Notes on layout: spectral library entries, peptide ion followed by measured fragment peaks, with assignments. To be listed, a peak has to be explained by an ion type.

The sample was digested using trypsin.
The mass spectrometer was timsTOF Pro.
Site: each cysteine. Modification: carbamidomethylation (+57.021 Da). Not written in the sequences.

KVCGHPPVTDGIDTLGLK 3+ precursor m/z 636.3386
BEGIN PEAKS
317.217,164 [y_3]
355.116,238 [int. CGH]
454.188,141 [int. VCGH]
510.253,219 [int. PPVTD]
531.347,75 [y_5]
537.261,102 [b_10-H2O(2+)]
546.264,66 [b_10(2+)]
554.286,140 [a_5]
564.267,112 [b_5-H2O]
565.251,100 [b_5-NH3]
582.280,639 [b_5]
614.840,101 [y_12(2+)]
622.808,56 [b_12-NH3(2+)]
646.379,172 [y_6]
663.366,509 [y_13(2+)]
730.356,206 [b_14-H2O(2+)]
816.486,149 [y_8]
931.503,280 [y_9]
1032.553,162 [y_10]
1131.515,238 [b_11-NH3]
1148.545,246 [b_11]
1228.673,139 [y_12]
1325.725,999 [y_13]
1376.653,431 [b_13]
1907.003,979 [precursor]
END PEAKS
ID confidence: firm

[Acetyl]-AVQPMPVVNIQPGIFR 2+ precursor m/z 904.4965
BEGIN PEAKS
322.189,34 [y_2]
324.158,26 [b_3-NH3]
341.179,102 [b_3]
438.230,184 [b_4]
456.226,28 [int. VQPM]
541.282,28 [a_5]
569.273,55 [b_5]
589.343,299 [y_5]
651.382,64 [int. PVVNIQ]
717.401,231 [y_6]
830.487,38 [y_7]
944.530,150 [y_8]
1043.596,75 [y_9]
1239.717,999 [y_11]
1370.751,204 [y_12]
1467.811,811 [y_13]
1595.863,134 [y_14]
END PEAKS
ID confidence: firm

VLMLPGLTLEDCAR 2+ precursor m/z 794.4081
BEGIN PEAKS
213.157,20 [b_2]
344.197,110 [b_3]
406.182,23 [y_3]
429.288,28 [a_4]
457.286,21 [b_4]
521.210,23 [y_4]
557.267,50 [y_10-H2O(2+)]
650.255,52 [y_5]
763.342,34 [y_6]
864.384,120 [y_7]
977.469,53 [y_8]
1034.489,89 [y_9]
1113.528,20 [y_10-H2O]
1131.540,999 [y_10]
1244.627,97 [y_11]
1375.667,19 [y_12]
END PEAKS
ID confidence: good